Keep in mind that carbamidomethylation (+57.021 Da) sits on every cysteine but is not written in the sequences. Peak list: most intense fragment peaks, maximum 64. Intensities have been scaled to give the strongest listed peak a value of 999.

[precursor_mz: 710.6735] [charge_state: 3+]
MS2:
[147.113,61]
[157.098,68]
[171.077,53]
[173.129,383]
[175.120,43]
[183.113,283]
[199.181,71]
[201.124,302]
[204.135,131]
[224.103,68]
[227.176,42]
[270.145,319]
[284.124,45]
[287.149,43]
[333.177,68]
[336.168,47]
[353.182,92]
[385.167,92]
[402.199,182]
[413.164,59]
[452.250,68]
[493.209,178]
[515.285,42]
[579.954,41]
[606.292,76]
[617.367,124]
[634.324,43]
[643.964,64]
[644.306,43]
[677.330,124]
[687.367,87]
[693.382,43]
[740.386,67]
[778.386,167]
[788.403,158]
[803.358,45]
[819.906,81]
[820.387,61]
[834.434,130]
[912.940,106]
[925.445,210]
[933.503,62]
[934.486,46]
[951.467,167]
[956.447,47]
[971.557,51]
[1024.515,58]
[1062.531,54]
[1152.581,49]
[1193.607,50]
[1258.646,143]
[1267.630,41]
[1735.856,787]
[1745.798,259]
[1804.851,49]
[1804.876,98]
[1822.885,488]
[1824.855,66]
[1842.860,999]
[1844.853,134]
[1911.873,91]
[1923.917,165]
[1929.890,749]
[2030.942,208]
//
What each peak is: 147.11 [y1] | 204.14 [y2] | 333.18 [y3] | 493.21 [y4] | 606.29 [y5] | 677.33 [y6] | 925.45 [y8] | 1024.52 [y9] | 1267.63 [y11] | 634.32 [y11^2+] | 1842.86 [y16] | 1929.89 [y17] | 2030.94 [y18] | 201.12 [b2] | 1824.86 [y16-H2O] | 1911.87 [y17-H2O] | 956.45 [y17-H2O^2+] | 183.11 [b2-H2O] | 270.15 [b3-H2O] | 173.13 [a2] | 171.08 [int P[Oxidation]G]
Peptide matches:
#1 VTSP[Oxidation]GEEFDKVFTAICEGK (prob. 0.65)
#2 none of these (prob. 0.35)
Neutral mass: 2128.999 Da

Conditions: Sample organism: Arabidopsis thaliana. Roots labeled with 150 µM biotin for 1 h; streptavidin bead enrichment of biotinylated proteins, SDS-PAGE in-gel trypsin digest, C18 StageTip cleanup; nanoLC-MS/MS on Q Exactive HF, DDA top10 HCD. Recorded for this sample: strain: Col-0; material: root; treatment: biotin 150 µM, 1 h; extract: streptavidin pull-down of biotinylated proteins. Proteolytic enzyme: trypsin. Instrument: Q Exactive HF. Charge deconvolution was applied to those fragments whose charge was readable.